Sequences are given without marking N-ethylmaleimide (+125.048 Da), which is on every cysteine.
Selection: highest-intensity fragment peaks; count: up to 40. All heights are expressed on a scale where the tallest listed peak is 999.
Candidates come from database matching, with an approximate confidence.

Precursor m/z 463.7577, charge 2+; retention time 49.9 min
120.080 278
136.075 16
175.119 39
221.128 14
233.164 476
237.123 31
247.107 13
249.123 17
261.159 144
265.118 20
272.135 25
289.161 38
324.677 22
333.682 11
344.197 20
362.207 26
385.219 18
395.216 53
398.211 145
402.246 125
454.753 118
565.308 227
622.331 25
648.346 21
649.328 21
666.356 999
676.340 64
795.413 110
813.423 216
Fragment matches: {"175.119": "y1", "289.161": "y2", "402.246": "y3", "565.308": "y4", "666.356": "y5", "333.682": "y5^2", "813.423": "y6", "261.159": "b2", "362.207": "b3", "272.135": "y2-NH3", "385.219": "y3-NH3", "648.346": "y5-H2O", "649.328": "y5-NH3", "324.677": "y5-H2O^2", "795.413": "y6-H2O", "398.211": "y6-H2O^2", "344.197": "b3-H2O", "233.164": "a2", "454.753": "precursor-H2O^2", "221.128": "int. FT-CO", "237.123": "int. TY-CO", "247.107": "int. TY-H2O", "249.123": "int. FT", "265.118": "int. TY", "120.080": "Imm-F", "136.075": "Imm-Y"}
Ranking:
#1 LFTYLNR [0.99]
Mods: none | Molecular formula: C44H67N11O11 | Error: -1.4 ppm | Matched intensity: 96% | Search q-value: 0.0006 | Neutral mass: 925.501 Da

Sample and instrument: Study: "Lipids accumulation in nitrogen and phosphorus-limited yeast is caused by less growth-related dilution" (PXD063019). Organisms in this study: Yarrowia lipolytica and Rhodotorula toruloides. Sample details: strain: IFO0880; material: cells; method: label-free data-dependent acquisition, Orbitrap Fusion Lumos. Enzyme used for proteolysis: trypsin. The technique used to fragment the peptides was HCD.